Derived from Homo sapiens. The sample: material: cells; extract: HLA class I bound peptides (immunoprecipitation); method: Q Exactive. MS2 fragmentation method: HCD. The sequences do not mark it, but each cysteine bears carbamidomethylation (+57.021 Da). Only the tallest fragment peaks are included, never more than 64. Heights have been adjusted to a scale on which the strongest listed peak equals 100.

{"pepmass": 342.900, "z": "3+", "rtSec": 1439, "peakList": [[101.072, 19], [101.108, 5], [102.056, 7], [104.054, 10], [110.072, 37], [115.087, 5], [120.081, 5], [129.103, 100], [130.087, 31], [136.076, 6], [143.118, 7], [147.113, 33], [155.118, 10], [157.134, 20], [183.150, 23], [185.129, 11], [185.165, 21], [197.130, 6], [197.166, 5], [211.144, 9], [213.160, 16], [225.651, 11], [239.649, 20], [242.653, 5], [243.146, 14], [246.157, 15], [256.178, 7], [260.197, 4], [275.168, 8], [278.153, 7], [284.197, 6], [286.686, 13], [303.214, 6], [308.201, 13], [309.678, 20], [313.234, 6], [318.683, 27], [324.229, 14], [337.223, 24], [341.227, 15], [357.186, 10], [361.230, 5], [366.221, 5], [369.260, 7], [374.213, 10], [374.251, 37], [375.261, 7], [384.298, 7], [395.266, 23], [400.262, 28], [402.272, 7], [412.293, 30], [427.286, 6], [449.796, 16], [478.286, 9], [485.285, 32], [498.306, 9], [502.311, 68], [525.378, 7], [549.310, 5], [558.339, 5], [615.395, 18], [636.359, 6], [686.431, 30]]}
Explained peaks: 147.113 [y1 +K]; 303.214 [y2 +R]; 374.251 [y3 +A]; 502.311 [y4 +Q]; 615.395 [y5 +L]; 308.201 [y5(2+)]; 686.431 [y6 +A]; 400.262 [y7(2+) +L]; 449.796 [y8(2+) +V]; 412.293 [b4]; 525.378 [b5 +L]; 129.103 [y1-H2O]; 130.087 [y1-NH3]; 485.285 [y4-NH3]; 243.146 [y4-NH3(2+)]; 211.144 [b2-NH3]; 324.229 [b3-NH3]; 395.266 [b4-NH3]; 101.108 [a1]; 384.298 [a4]; 337.223 [p-NH3(3+)]; 157.134 [LA-CO internal]; 185.129 [LA internal]; 185.165 [VL-CO internal]; 213.160 [VL internal]; 284.197 [VLA internal]; 101.072 [Imm-Q]
Possible peptides: {"KVLALQARK": 0.65, "KVLAIQARK": 0.30}
Observed mass: 1025.678 Da